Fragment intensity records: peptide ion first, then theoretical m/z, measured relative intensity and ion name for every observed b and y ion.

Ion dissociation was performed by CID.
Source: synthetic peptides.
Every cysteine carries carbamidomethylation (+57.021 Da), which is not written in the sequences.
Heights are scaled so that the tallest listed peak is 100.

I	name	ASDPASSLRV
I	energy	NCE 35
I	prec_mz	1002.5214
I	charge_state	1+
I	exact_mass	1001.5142
#peak_mz abundance annotation
371.156 1 b4
387.271 1 y3
442.193 1 b5
474.303 1 y4
529.225 1 b6
561.336 1 y5
616.257 1 b7
632.373 1 y6
729.341 100 b8
729.425 100 y7
844.452 1 y8
885.442 1 b9
931.484 1 y9
END

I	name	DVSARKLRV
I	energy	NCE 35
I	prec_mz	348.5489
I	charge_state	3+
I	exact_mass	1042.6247
#peak_mz abundance annotation
215.103 5 b2
258.187 1 y4++
265.140 1 b5++
274.187 1 y2
302.135 1 b3
329.188 1 b6++
336.237 1 y5++
371.756 2 y6++
373.172 1 b4
387.271 1 y3
415.272 100 y7++
463.780 1 b8++
464.806 1 y8++
515.366 1 y4
529.273 1 b5
657.368 1 b6
END

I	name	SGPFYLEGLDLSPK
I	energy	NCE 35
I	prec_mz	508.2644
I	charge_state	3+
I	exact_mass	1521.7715
#peak_mz abundance annotation
145.061 3 b2
147.113 1 y1
166.102 1 y3++
242.114 4 b3
244.166 5 y2
280.158 2 y5++
331.198 5 y3
336.700 4 y6++
365.211 7 y7++
389.182 48 b4
429.732 11 y8++
444.282 11 y4
486.274 30 y9++
552.245 85 b5
559.309 54 y5
567.806 10 y10++
641.340 8 y11++
665.329 65 b6
672.393 14 y6
689.866 100 y12++
718.377 11 y13++
729.414 36 y7
794.372 28 b7
851.393 39 b8
858.457 10 y8
964.477 1 b9
1079.504 3 b10
1134.604 1 y10
END

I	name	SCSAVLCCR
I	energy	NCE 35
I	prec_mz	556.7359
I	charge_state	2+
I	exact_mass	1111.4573
#peak_mz abundance annotation
175.119 7 y1
248.070 20 b2
335.102 16 b3
335.150 16 y2
354.170 2 y5++
406.139 11 b4
433.205 2 y7++
495.180 59 y3
505.208 40 b5
513.220 6 y8++
608.264 100 y4
618.292 20 b6
707.333 44 y5
778.322 28 b7
778.370 28 y6
865.402 67 y7
938.353 8 b8
1025.432 1 y8
END

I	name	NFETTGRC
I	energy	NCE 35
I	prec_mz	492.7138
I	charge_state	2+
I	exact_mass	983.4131
#peak_mz abundance annotation
179.048 9 y1
247.113 1 y4++
262.119 49 b2
297.637 1 y5++
335.150 5 y2
362.158 1 y6++
391.161 30 b3
392.171 32 y3
403.693 1 b7++
435.692 12 y7++
593.257 5 b5
594.266 62 y5
650.278 1 b6
723.309 100 y6
806.379 21 b7
870.377 1 y7
END